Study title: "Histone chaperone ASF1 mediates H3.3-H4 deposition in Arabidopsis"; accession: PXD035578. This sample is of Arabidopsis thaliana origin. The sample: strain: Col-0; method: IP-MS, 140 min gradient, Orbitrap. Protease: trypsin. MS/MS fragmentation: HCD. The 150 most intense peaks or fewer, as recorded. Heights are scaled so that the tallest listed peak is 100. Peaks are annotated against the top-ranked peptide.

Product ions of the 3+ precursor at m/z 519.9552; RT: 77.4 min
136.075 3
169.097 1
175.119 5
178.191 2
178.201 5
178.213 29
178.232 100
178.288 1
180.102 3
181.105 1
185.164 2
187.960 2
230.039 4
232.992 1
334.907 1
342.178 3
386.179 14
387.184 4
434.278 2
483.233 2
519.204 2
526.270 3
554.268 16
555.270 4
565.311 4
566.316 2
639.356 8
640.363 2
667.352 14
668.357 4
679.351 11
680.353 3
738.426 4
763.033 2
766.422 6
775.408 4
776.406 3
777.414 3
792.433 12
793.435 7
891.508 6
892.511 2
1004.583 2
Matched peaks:
175.12 y_1+ +R
565.31 y_4+ +NLY
679.35 y_5+ +N
792.43 y_6+ +L
891.51 y_7+ +V
1004.58 y_8+ +L
386.18 b_4+
483.23 b_5+ +P
554.27 b_6+ +A
667.35 b_7+ +L
766.42 b_8+ +V
775.41 y_6-NH3+
526.27 a_6+
639.36 a_7+
738.43 a_8+
342.18 internal LNN
136.08 Imm-Y
387.18 b_4+ 13C
555.27 b_6+ 13C
566.32 y_4+ 13C
640.36 a_7+ 13C
668.36 b_7+ 13C
680.35 y_5+ 13C
776.41 y_6-NH3+ 13C
777.41 y_6-NH3+ 13C2
793.44 y_6+ 13C
892.51 y_7+ 13C
Proposed peptide: RGGDPALVLNNLYR (very strong, 99%)
Modified residues: none | Elemental formula: C68H112N22O20 | Monoisotopic mass: 1556.8423 Da | Mass error: +0.9 ppm | Bond coverage: 8 of 13 | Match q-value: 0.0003 | Observed mass: 1556.844 Da